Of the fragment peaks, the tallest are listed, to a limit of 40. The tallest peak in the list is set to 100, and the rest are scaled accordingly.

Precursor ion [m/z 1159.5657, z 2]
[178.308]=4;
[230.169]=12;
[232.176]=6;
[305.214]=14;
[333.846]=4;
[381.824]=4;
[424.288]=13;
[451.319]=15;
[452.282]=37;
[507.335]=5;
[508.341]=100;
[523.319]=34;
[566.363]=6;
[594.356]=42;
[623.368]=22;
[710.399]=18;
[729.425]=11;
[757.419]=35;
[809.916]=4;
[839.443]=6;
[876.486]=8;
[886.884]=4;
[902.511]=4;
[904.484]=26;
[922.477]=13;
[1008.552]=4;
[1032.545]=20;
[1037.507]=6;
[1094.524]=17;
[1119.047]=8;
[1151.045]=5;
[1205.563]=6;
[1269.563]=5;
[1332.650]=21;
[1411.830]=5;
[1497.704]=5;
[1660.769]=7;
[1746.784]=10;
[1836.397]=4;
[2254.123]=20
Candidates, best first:
1) [TMTpro]-FAAYFQQGDM[Oxidation]ESN[Deamidated]GK[TMTpro] | 99%
Formula: C90[13C]14H154N20[15N]4O33S; Matched intensity: 84%; Backbone bonds with an ion: 12 of 14; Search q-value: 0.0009; From protein: Glucose-6-phosphate isomerase (Gpi, P06745); Precursor neutral mass: 2317.117 Da
Assigned peaks: 508.341 y2; 594.356 b3; 452.282 b1; 757.419 b4; 523.319 b2; 904.484 b5; 623.368 y3; 1332.650 b9; 1032.545 b6; 710.399 y4; 1094.524 y8-CH4SO; 451.319 y1; 305.214 cleaved tag; 424.288 a1; 922.477 y6-CH4SO; 729.425 a4; 1746.784 b13-CH4SO; 876.486 a5; 1660.769 y12-CH4SO; 1037.507 y7-CH4SO; 566.363 a3; 839.443 y5; 1497.704 y11-CH4SO; 1151.045 precursor-NH3^2; 1269.563 y9-NH3

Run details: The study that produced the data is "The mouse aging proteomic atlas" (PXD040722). The origin of the sample is Mus musculus. Conditions of this sample: strain: C57BL/6J; genotype: wild type; mixed in run: ages 6, 15, 24 and 30 months. The protease here was trypsin. Note that the instrument was Orbitrap Fusion Lumos.